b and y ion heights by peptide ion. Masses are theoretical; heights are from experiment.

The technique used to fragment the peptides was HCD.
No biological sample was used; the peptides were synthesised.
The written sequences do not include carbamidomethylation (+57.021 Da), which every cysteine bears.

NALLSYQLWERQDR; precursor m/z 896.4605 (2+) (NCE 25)
175.119 100 y1
186.087 12 b2
290.146 3 y2
299.171 29 b3
412.255 14 b4
418.204 6 y3
499.287 3 b5
574.306 28 y4
690.836 4 y10(2+)
703.348 2 y5
747.378 4 y11(2+)
790.409 3 b7
803.920 7 y12(2+)
839.439 4 y13(2+)
903.493 9 b8
1002.512 2 y7
1089.573 2 b9
1218.615 7 b10
1293.633 2 y9
1374.716 4 b11
1380.666 3 y10
1502.775 3 b12
1617.802 54 b13

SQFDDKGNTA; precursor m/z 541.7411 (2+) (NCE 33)
191.103 9 y2
216.098 100 b2
490.262 11 y5
605.289 19 y6
720.316 30 y7
721.315 7 b6
778.337 14 b7
867.384 94 y8
892.380 4 b8

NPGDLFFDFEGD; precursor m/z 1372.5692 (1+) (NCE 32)
212.103 21 b2
384.151 100 b4
497.235 48 b5
644.304 29 b6
791.372 10 b7
906.399 13 b8